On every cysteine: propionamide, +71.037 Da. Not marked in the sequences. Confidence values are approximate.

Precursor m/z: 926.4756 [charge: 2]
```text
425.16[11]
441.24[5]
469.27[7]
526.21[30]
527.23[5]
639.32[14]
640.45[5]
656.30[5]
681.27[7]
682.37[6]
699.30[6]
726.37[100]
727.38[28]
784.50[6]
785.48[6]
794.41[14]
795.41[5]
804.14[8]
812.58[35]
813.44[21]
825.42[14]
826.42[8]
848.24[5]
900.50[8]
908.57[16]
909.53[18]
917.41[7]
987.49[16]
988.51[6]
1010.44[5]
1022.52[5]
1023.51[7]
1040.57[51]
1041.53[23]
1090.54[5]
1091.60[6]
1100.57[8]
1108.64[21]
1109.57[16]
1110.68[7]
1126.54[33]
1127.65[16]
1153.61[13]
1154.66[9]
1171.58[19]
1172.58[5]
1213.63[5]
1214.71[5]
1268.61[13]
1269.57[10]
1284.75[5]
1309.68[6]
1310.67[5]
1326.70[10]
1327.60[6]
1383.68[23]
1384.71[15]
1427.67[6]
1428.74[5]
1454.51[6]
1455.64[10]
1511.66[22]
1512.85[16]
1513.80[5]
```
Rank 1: GGILGADDINTVSLTYSR
Confidence: confident
Modifications: none; Molecular formula: C79H130N22O29; Mass error: -0.4 ppm; Share of listed intensity explained: 74%; Bond coverage: 10 of 17; Stretches of unproven order: G1-L4, G5-A6, N10-T11, Y16-R18
Explained peaks: 425.16 [y3], 526.21 [y4], 639.32 [y5], 726.37 [y6], 825.42 [y7], 1040.57 [y9], 1153.61 [y10], 1268.61 [y11], 1383.68 [y12], 1511.66 [y14], 469.27 [b6], 699.30 [b8], 1126.54 [b12], 1213.63 [b13], 1326.70 [b14], 1427.67 [b15], 1022.52 [y9-H2O], 1023.51 [y9-NH3], 681.27 [b8-H2O], 794.41 [b9-H2O], 1010.44 [b11-NH3], 1309.68 [b14-NH3], 441.24 [a6], 812.58 [b9 or y15++], 909.53 [y8-NH3 or b10-NH3], 917.41 [parent-H2O++], 527.23 [y4 isotope], 640.45 [y5 isotope], 727.38 [y6 isotope], 826.42 [y7 isotope], 1041.53 [y9 isotope], 1127.65 [b12 isotope], 1154.66 [y10 isotope], 1214.71 [b13 isotope], 1269.57 [y11 isotope], 1310.67 [b14-NH3 isotope], 1327.60 [b14 isotope], 1384.71 [y12 isotope], 1428.74 [b15 isotope], 1512.85 [y14 isotope]

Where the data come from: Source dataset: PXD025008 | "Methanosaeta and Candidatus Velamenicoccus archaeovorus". Recorded for this sample: run type: fraction series; organism: Methanosaeta and Candidatus Velamenicoccus archaeovorus (enrichment culture); material: cells; medium: methanogenic medium with limonene as carbon source; fraction: gel slice 02. The enzyme used for digestion was trypsin. Instrument: LTQ Orbitrap Velos; fragmentation: CID. MS2 resolution: low (0.5 m/z tolerance).